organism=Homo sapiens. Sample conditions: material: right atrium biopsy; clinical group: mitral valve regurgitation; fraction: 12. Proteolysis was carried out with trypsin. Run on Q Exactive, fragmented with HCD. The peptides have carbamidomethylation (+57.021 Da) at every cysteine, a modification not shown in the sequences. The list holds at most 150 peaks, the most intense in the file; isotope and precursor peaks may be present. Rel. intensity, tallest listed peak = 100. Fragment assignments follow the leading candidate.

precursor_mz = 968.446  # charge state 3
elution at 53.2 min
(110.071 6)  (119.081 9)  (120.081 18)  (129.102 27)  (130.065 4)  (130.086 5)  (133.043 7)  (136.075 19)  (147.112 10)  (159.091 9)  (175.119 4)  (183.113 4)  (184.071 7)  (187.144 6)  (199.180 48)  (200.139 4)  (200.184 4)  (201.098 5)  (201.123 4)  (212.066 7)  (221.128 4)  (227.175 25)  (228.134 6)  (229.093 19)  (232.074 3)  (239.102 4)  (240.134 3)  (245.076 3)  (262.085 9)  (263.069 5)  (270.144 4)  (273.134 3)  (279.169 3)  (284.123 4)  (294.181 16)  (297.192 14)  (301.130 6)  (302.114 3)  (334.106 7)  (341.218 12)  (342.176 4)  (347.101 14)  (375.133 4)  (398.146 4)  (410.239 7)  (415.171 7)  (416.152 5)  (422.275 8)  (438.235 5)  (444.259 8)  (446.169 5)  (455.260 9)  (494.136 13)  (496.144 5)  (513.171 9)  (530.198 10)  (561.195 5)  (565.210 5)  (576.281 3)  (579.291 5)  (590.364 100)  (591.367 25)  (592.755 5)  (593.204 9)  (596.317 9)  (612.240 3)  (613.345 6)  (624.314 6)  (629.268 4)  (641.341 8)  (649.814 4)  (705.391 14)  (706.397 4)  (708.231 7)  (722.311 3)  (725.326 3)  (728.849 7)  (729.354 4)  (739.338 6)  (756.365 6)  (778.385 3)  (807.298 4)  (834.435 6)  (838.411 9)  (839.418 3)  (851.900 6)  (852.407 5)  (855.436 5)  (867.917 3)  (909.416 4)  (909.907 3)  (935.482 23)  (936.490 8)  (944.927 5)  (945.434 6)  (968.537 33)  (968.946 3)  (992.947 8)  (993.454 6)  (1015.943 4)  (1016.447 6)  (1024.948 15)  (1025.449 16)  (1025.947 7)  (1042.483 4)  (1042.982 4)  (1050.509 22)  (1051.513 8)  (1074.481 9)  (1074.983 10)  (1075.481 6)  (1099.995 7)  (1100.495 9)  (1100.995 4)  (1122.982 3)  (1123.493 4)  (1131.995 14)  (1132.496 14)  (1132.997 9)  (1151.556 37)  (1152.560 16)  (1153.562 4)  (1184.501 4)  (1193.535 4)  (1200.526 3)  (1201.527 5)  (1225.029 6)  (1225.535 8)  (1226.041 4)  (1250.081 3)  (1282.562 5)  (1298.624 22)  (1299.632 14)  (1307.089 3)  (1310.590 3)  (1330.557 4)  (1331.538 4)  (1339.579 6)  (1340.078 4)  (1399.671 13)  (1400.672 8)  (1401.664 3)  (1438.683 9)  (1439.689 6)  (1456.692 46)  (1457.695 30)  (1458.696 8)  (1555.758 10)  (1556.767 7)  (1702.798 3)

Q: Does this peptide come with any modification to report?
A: Yes (oxidation on M11).

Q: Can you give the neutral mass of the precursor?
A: 2902.316 Da, calculated as (m/z − 1.00728) × 3.

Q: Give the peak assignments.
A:
147.11: y1 +K
294.18: y2 +F
422.28: y3 +K
590.36: y5 +PA
705.39: y6 +D
834.44: y7 +E
935.48: y8 +T
1050.51: y9 +D
1151.56: y10 +T
576.28: y10^2+
1298.62: y11 +F
649.81: y11^2+
1399.67: y12 +T
1456.69: y13 +G
728.85: y13^2+
1555.76: y14 +V
778.39: y14^2+
1702.80: y15 +M(ox)
851.90: y15^2+
909.42: y16^2+ +D
944.93: y17^2+ +A
1024.95: y18^2+ +C
1074.48: y19^2+ +V
1132.00: y20^2+ +D
1225.03: y21^2+ +W
227.18: b2 +LL
341.22: b3 +N
455.26: b4 +N
641.34: b5 +W
756.37: b6 +D
855.44: b7 +V
1201.53: b10 +CAD
129.10: y1-18
130.09: y1-17
1438.68: y13-18
992.95: y18-64^2+
1015.94: y18-18^2+
1042.48: y19-64^2+
1100.00: y20-64^2+
1122.98: y20-18^2+
438.24: b4-17
624.31: b5-17
739.34: b6-17
838.41: b7-17
1184.50: b10-17
1330.56: b11-18
1331.54: b11-17
199.18: a2
613.35: a5
200.14: internal AK
201.10: internal NN-28
228.13: internal LN
229.09: internal NN
232.07: internal CA
245.08: internal ED
263.07: internal DM(ox)
273.13: internal NW-28
284.12: internal DPA
297.19: internal PAK
301.13: internal NW
302.11: internal WD
334.11: internal ADM(ox)
342.18: internal LNN
347.10: internal CAD
375.13: internal DVC
415.17: internal NNW
444.26: internal PAKF
446.17: internal DVCA
494.14: internal CADM(ox)
530.20: internal NNWD
120.08: F immonium
133.04: C(cam) immonium
159.09: W immonium
200.18: a2 isotope
591.37: y5 isotope
706.40: y6 isotope
729.35: y13^2+ isotope
839.42: b7-17 isotope
852.41: y15^2+ isotope
936.49: y8 isotope
945.43: y17^2+ isotope
993.45: y18-64^2+ isotope
1016.45: y18-18^2+ isotope
1025.45: y18^2+ isotope
1025.95: y18^2+ 2nd isotope
1042.98: y19-64^2+ isotope
1051.51: y9 isotope
1074.98: y19^2+ isotope
1075.48: y19^2+ 2nd isotope
1100.50: y20-64^2+ isotope
1101.00: y20-64^2+ 2nd isotope
1123.49: y20-18^2+ isotope
1132.50: y20^2+ isotope
1133.00: y20^2+ 2nd isotope
1152.56: y10 isotope
1153.56: y10 2nd isotope
1225.54: y21^2+ isotope
1226.04: y21^2+ 2nd isotope
1299.63: y11 isotope
1400.67: y12 isotope
1401.66: y12 2nd isotope
1439.69: y13-18 isotope
1457.70: y13 isotope
1458.70: y13 2nd isotope
1556.77: y14 isotope

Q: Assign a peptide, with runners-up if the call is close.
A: LLNNWDVCADM(ox)VGTFTDTEDPAKFK
Probability: 0.99

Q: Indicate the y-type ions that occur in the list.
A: y1, y2, y3, y5, y6, y7, y8, y9, y10, y11, y12, y13, y14, y15, y16, y17, y18, y19, y20 and y21.

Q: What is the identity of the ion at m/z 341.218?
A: m/z 341.218 is due to b3, that is, the first 3 residues (LLN), charge 1+.

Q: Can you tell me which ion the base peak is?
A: The signal at m/z 590.364 is annotated y5: the last 5 residues (PAKFK), charge 1+.